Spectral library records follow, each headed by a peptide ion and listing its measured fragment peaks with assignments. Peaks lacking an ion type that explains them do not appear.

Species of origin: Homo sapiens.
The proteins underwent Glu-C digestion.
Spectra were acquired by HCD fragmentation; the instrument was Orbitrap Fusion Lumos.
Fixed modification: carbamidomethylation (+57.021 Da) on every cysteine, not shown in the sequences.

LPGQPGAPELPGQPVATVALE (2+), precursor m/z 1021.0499
* 148.060 ... 5 y1
* 254.150 ... 7 int(VAT-H2O)
* 261.145 ... 9 y2
* 268.166 ... 25 b3
* 272.161 ... 9 int(VAT)
* 283.140 ... 49 int(PGQ)
* 325.187 ... 5 int(QPV)
* 332.182 ... 5 y3
* 343.198 ... 6 int(ATVA)
* 368.230 ... 4 a4
* 369.214 ... 12 int(PVAT)
* 396.224 ... 18 b4
* 468.282 ... 4 int(PVATV)
* 479.262 ... 11 int(PGQPV)
* 508.251 ... 10 int(PGQPGA)
* 539.319 ... 9 int(PVATVA)
* 550.299 ... 10 b6
* 565.299 ... 8 int(PGAPEL)
* 621.336 ... 27 b7
* 799.457 ... 5 y8
* 819.440 ... 4 a9
* 847.431 ... 22 b9
* 932.519 ... 5 a10
* 942.504 ... 5 b10-H2O
* 960.515 ... 86 b10
* 1081.587 ... 6 y11
* 1114.589 ... 6 b12
* 1224.634 ... 5 b13-H2O
* 1225.631 ... 11 b13-NH3
* 1242.646 ... 92 b13
* 1243.650 ... 100 b13 isotope
* 1438.769 ... 4 b15
Confidence in the match: very high

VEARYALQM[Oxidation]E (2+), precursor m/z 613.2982
* 86.096 ... 20 immonium L/I
* 101.071 ... 12 immonium Q
* 102.055 ... 12 immonium E
* 130.050 ... 8 y1-H2O
* 136.076 ... 23 immonium Y
* 148.060 ... 31 y1
* 201.123 ... 26 a2
* 229.118 ... 17 b2
* 231.098 ... 27 y2-CH4SO
* 242.150 ... 8 int(LQ)
* 277.086 ... 7 y2-H2O
* 295.096 ... 65 y2
* 405.144 ... 21 y3-H2O
* 406.128 ... 7 y3-NH3
* 456.258 ... 13 b4
* 466.253 ... 8 b8^2+
* 581.299 ... 34 parent-CH4SO^2+
* 619.320 ... 8 b5
* 662.363 ... 12 a6
* 690.358 ... 46 b6
* 775.447 ... 30 a7
* 803.442 ... 73 b7
* 903.505 ... 18 a8
* 931.500 ... 100 b8
* 933.482 ... 11 y8-CH4SO
* 997.478 ... 16 y8
Confidence in the match: very high

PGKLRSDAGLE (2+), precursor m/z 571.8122
* 84.045 ... 11 immonium E-H2O
* 84.081 ... 13 immonium K-NH3
* 86.097 ... 39 immonium L/I
* 102.055 ... 12 immonium E
* 127.087 ... 4 a2
* 130.050 ... 13 y1-H2O
* 143.118 ... 7 int(GL-CO)
* 148.061 ... 80 y1
* 171.113 ... 6 int(GL)
* 186.124 ... 8 int(GK)
* 261.145 ... 20 y2
* 283.177 ... 8 b3
* 377.714 ... 5 b7^2+
* 441.744 ... 42 b9^2+
* 489.281 ... 8 b10-H2O^2+
* 494.776 ... 8 y9^2+
* 498.286 ... 100 b10^2+
* 523.286 ... 5 y10^2+
* 523.788 ... 6 y10^2+ isotope
* 747.367 ... 8 y7
* 754.422 ... 16 b7
* 825.459 ... 12 b8
* 860.447 ... 17 y8
* 882.480 ... 60 b9
* 967.569 ... 13 a10
* 988.538 ... 6 y9
* 995.563 ... 34 b10
* 1045.563 ... 23 y10
Confidence in the match: very high

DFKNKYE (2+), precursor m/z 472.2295
* 84.045 ... 11 immonium E-H2O
* 84.081 ... 44 immonium K-NH3
* 88.039 ... 9 a1
* 102.055 ... 13 immonium E
* 120.081 ... 37 immonium F
* 130.050 ... 13 y1-H2O
* 136.076 ... 54 immonium Y
* 148.061 ... 49 y1
* 235.108 ... 100 a2
* 243.146 ... 27 int(KN)
* 263.103 ... 7 b2
* 276.171 ... 7 int(FK)
* 311.124 ... 19 y2
* 332.670 ... 12 y5-NH3^2+
* 341.184 ... 22 y5^2+
* 371.241 ... 9 int(KNK)
* 389.698 ... 7 b6-H2O^2+
* 390.194 ... 5 b6-NH3^2+
* 391.198 ... 5 b3
* 398.704 ... 6 b6^2+
* 405.711 ... 4 y6-H2O^2+
* 406.208 ... 19 y6-NH3^2+
* 414.717 ... 49 y6^2+
* 439.220 ... 14 y3
* 463.718 ... 10 parent-NH3^2+
* 488.216 ... 3 b4-NH3
* 505.241 ... 9 b4
* 534.304 ... 8 int(KNKY)
* 536.236 ... 5 y4-NH3
* 553.263 ... 34 y4
* 616.310 ... 3 b5-NH3
* 633.336 ... 7 b5
* 663.353 ... 5 y5-H2O
* 664.335 ... 6 y5-NH3
* 681.358 ... 46 y5
* 778.387 ... 4 b6-H2O
Confidence in the match: very high

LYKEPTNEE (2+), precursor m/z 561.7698
* 84.045 ... 8 immonium E-H2O
* 84.081 ... 10 immonium K-NH3
* 86.097 ... 53 immonium L/I
* 102.055 ... 19 immonium E
* 130.050 ... 11 y1-H2O
* 136.076 ... 68 immonium Y
* 148.061 ... 42 y1
* 171.113 ... 4 int(PT-CO)
* 199.108 ... 5 int(PT)
* 216.098 ... 7 int(TN)
* 226.083 ... 5 int(NE-H2O)
* 244.093 ... 13 int(NE)
* 249.160 ... 100 a2
* 259.093 ... 44 y2-H2O
* 277.103 ... 8 y2
* 277.155 ... 18 b2
* 292.166 ... 7 int(YK)
* 313.151 ... 7 int(PTN)
* 391.147 ... 7 y3
* 405.250 ... 6 b3
* 421.209 ... 4 int(YKE)
* 442.194 ... 17 int(EPTN)
* 456.245 ... 4 int(KEPT)
* 516.282 ... 7 b4-H2O
* 534.292 ... 32 b4
* 571.236 ... 10 y5-H2O
* 572.221 ... 14 y5-NH3
* 589.247 ... 58 y5
* 714.383 ... 8 b6-H2O
* 718.289 ... 6 y6
* 732.391 ... 5 b6
* 828.373 ... 9 y7-H2O
* 829.360 ... 12 y7-NH3
* 846.383 ... 67 y7
* 991.434 ... 5 y8-H2O
* 992.423 ... 10 y8-NH3
* 1009.446 ... 37 y8
Confidence in the match: very high